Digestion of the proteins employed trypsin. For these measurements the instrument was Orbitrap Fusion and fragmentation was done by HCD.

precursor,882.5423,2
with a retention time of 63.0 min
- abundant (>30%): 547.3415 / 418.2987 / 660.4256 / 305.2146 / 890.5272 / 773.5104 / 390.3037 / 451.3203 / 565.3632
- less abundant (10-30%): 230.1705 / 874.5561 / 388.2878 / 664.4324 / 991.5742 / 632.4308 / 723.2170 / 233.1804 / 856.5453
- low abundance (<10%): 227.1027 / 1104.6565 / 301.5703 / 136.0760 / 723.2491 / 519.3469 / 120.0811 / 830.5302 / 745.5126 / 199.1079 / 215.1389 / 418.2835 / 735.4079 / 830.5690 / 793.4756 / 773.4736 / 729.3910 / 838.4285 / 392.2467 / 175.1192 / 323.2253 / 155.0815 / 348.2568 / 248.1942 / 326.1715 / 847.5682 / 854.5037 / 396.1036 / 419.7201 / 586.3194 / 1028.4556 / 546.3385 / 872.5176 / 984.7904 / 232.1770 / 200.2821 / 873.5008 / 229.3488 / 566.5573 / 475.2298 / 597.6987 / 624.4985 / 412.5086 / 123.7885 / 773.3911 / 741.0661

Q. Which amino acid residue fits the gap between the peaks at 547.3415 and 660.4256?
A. A residue mass of 113.0841, that of leucine or isoleucine (L/I), matches the observed gap of 113.0841.

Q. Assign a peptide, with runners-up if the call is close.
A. [+304.2071]-IEILTPEVNK[+304.2071] - firm

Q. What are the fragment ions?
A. 199.1079 [int. TP] | 215.1389 [int. LT] | 227.1027 [int. PE] | 305.2146 [cleaved tag] | 326.1715 [int. PEV] | 390.3037 [a1] | 418.2987 [b1] | 451.3203 [y1] | 519.3469 [a2] | 547.3415 [b2] | 565.3632 [y2] | 632.4308 [a3] | 660.4256 [b3] | 664.4324 [y3] | 745.5126 [a4] | 773.5104 [b4] | 793.4756 [y4] | 856.5453 [b5-H2O] | 872.5176 [y5-H2O] | 873.5008 [y5-NH3] | 874.5561 [b5] | 890.5272 [y5] | 991.5742 [y6] | 1104.6565 [y7]

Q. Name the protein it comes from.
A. Pre-mRNA-splicing factor 18 (Prpf18, Q9JKB8), residues 112 to 121.

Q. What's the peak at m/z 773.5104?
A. The signal at m/z 773.5104 corresponds to b4, namely the first 4 residues (IEIL), charge 1+.

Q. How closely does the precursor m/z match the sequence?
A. That is an error of +0.6 ppm, since the calculated m/z is 882.5418.